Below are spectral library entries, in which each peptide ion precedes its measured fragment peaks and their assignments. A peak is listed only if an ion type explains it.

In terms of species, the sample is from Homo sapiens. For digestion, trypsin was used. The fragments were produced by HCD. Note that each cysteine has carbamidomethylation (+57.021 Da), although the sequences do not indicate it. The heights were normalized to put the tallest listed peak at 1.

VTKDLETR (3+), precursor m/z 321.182
173.13[0.036] <a2>
175.12[0.064] <y1>
201.12[0.068] <b2>
276.17[0.516] <y2>
345.18[0.049] <TKD internal>
405.21[0.146] <y3>
431.74[0.122] <y7(2+)>
518.29[0.255] <y4>
633.32[1.000] <y5>
Certainty: 99%

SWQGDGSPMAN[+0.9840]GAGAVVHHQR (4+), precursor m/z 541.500
101.07[0.276] <imm Q>
104.05[0.234] <imm M>
110.07[0.368] <imm H>
129.07[0.137] <GA internal>
159.08[0.208] <AN[+0.9840]-CO internal>
173.06[0.169] <GD internal>
175.12[0.475] <y1>
186.09[0.140] <QG internal>
187.07[0.171] <AN[+0.9840] internal>
201.11[0.262] <PM-CO internal>
229.10[0.177] <PM internal>
246.12[0.450] <a2>
274.12[0.467] <b2>
301.11[0.148] <QGD internal>
303.18[0.261] <y2>
415.16[0.223] <PMAN[+0.9840] internal>
440.24[0.434] <y3>
452.25[0.343] <y8(2+)>
482.57[0.383] <y14(3+)>
487.77[0.159] <y9(2+)>
516.28[1.000] <y10(2+)>
573.79[0.650] <y11(2+)>
577.30[0.685] <y4>
609.31[0.782] <y12(2+)>
674.83[0.274] <y13(2+)>
676.37[0.576] <y5>
700.27[0.282] <b7-H2O>
718.28[0.239] <b7>
723.36[0.250] <y14(2+)>
775.43[0.245] <y6>
903.49[0.246] <y8>
Certainty: 99%

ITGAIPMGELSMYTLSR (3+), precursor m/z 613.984
136.08[0.359] <imm Y>
175.12[0.255] <y1>
187.14[0.280] <a2>
215.14[0.276] <b2>
230.11[0.297] <TGA internal>
244.17[0.084] <a3>
254.15[0.071] <b3-H2O>
262.15[0.234] <y2>
315.20[0.257] <a4>
325.19[0.068] <b4-H2O>
343.20[0.487] <b4>
375.24[0.209] <y3>
415.17[0.305] <PMGE internal>
456.28[0.085] <b5>
476.28[0.599] <y4>
621.33[0.075] <y5-H2O>
639.35[1.000] <y5>
770.39[0.394] <y6>
852.42[0.082] <b9-H2O>
857.42[0.557] <y7>
870.44[0.113] <b9>
970.50[0.114] <y8>
1156.58[0.080] <y10>
Certainty: 99%